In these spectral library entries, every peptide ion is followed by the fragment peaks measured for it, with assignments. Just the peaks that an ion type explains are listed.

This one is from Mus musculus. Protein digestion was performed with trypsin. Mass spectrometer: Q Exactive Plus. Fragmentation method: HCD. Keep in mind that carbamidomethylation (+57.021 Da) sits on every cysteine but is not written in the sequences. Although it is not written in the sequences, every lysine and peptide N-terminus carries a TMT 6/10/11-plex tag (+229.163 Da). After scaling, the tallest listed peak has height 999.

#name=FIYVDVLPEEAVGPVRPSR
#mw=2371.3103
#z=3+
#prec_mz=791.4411
peak 112.087 / 58 [imm(R-NH3)],
peak 120.081 / 117 [imm(F)],
peak 136.075 / 162 [imm(Y)],
peak 175.118 / 268 [y1+],
peak 187.107 / 55 [int(VD-CO)],
peak 199.107 / 166 [int(PE-CO)],
peak 215.102 / 117 [int(VD)],
peak 227.102 / 285 [int(PE)],
peak 230.169 / 662 [tag ion],
peak 277.153 / 55 [int(IY)],
peak 342.176 / 46 [y3-NH3+],
peak 349.243 / 190 [a1+],
peak 356.144 / 234 [int(PEE)],
peak 356.215 / 53 [y6++],
peak 359.202 / 223 [y3+],
peak 376.212 / 44 [y7-NH3++],
peak 377.237 / 479 [b1+],
peak 378.164 / 119 [int(YVD)],
peak 384.726 / 104 [y7++],
peak 427.181 / 170 [int(PEEA)],
peak 462.326 / 91 [a2+],
peak 469.778 / 241 [y9++],
peak 490.321 / 379 [b2+],
peak 534.300 / 128 [y10++],
peak 625.388 / 51 [a3+],
peak 638.835 / 46 [y12-NH3++],
peak 647.346 / 300 [y12++],
peak 653.384 / 392 [b3+],
peak 694.396 / 74 [y6-NH3+],
peak 703.889 / 57 [y13++],
peak 711.416 / 66 [y6+],
peak 751.417 / 193 [y7-NH3+],
peak 752.459 / 131 [b4+],
peak 753.418 / 262 [y14++],
peak 768.446 / 84 [y7+],
peak 850.488 / 66 [y8-NH3+],
peak 867.477 / 999 [b5+],
peak 921.524 / 64 [y9-NH3+],
peak 938.549 / 74 [y9+],
peak 942.002 / 89 [y17++],
peak 942.501 / 124 [y17++ M+1],
peak 966.545 / 329 [b6+],
peak 998.539 / 60 [y18++],
peak 999.044 / 91 [b16-NH3++],
peak 1050.564 / 66 [y10-NH3+],
peak 1079.629 / 209 [b7+],
peak 1276.661 / 175 [y12-NH3+],
peak 1293.688 / 129 [y12+]
How sure: firm, 99%

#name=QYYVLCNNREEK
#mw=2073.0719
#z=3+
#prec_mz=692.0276
peak 133.042 / 62 [imm(C(cam))],
peak 136.075 / 254 [imm(Y)],
peak 230.169 / 999 [tag ion],
peak 330.232 / 108 [a1+],
peak 358.227 / 237 [b1+],
peak 376.274 / 260 [y1+],
peak 444.241 / 39 [y5-NH3++],
peak 487.305 / 59 [y2-H2O+],
peak 505.316 / 69 [y2+],
peak 521.290 / 145 [b2+],
peak 616.348 / 44 [y3-H2O+],
peak 634.360 / 106 [y3+],
peak 656.356 / 42 [a3+],
peak 684.352 / 182 [b3+],
peak 686.352 / 75 [parent-NH3+++],
peak 695.868 / 60 [y9++],
peak 773.424 / 47 [y4-NH3+],
peak 783.419 / 208 [b4+],
peak 858.924 / 154 [y11++],
peak 896.503 / 57 [b5+],
peak 1291.654 / 35 [y8+]
How sure: firm, 99%